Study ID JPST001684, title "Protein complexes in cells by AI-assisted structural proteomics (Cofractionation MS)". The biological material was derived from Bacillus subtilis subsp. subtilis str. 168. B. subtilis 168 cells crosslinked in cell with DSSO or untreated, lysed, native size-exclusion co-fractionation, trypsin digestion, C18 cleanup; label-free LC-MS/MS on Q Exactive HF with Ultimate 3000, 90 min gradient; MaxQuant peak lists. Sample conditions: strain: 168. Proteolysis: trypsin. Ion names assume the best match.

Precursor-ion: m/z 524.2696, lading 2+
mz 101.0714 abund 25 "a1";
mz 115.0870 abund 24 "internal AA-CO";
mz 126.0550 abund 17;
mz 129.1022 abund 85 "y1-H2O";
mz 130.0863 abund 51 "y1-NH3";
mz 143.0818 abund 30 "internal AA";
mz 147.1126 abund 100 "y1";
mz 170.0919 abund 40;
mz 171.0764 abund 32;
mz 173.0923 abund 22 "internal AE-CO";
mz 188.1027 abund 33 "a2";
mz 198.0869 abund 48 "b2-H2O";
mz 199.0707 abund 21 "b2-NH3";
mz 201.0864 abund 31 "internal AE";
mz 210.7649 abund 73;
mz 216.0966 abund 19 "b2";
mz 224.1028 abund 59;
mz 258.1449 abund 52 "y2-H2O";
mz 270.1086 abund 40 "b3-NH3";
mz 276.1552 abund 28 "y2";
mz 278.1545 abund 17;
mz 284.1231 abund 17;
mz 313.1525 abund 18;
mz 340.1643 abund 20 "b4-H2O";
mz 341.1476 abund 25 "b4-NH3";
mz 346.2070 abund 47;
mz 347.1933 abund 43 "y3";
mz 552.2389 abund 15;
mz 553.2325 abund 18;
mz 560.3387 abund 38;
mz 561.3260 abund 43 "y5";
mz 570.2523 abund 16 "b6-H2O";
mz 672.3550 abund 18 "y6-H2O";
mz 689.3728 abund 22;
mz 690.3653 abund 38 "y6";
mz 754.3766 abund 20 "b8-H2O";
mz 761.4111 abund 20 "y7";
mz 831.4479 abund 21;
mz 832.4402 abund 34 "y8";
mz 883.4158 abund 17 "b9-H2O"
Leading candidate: QSAAETIAQ(+0.98)K
Chance of being right: 0.99
Mods: deamidation on Q9; Calculated monoisotopic mass: 1046.5244 Da; Precursor error: +0.2 ppm; Intensity explained: 68%; Bonds covered: 7 of 9; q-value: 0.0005; Neutral mass: 1046.525 Da; Residues whose order the peaks leave open: Q1-S2, T6-I7